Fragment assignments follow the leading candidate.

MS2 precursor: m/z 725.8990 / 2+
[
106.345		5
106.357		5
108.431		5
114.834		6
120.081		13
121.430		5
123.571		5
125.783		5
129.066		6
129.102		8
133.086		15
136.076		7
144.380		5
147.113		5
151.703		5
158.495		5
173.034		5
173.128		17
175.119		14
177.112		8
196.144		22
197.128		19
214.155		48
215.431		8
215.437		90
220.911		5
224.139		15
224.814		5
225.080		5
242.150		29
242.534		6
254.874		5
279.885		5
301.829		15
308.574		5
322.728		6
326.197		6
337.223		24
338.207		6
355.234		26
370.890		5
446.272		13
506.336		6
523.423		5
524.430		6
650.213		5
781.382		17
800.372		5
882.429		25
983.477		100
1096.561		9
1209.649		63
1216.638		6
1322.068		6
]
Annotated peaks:
175.12	y1
446.27	y4
781.38	y7
882.43	y8
983.48	y9
1096.56	y10
1209.65	y11
242.15	b2
355.23	b3
224.14	b2-H2O
337.22	b3-H2O
338.21	b3-NH3
214.16	a2
136.08	imm. Y
Candidates:
* QILITTGYDGTIR (confidence 0.99)
Chemical formula: C64H107N17O21
Calculated monoisotopic mass: 1449.7827 Da
Error: +0.5 ppm
Bond coverage: 7 of 12
From protein: WD repeat-containing protein slr1409 (slr1409, P73594)
Neutral mass: 1449.783 Da
Stretches of unproven order: Q1-I2, G7-D9, G10-I12

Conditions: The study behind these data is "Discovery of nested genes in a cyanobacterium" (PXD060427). Organism of origin: Synechocystis sp. PCC 6803. Recorded for this sample: strain: PCC 6803 wild type; material: cells; genotype: wild type carrying rhamnose-inducible FLAG-tagged protein plasmid; medium: CD medium, high-density cultivation; time: 24 h after rhamnose induction; extract: anti-FLAG co-immunoprecipitation eluate. Cleaved with trypsin. Source instrument: Q Exactive HF. The peak lists were processed by MaxQuant, which moves fragments of known charge to their 1+ m/z.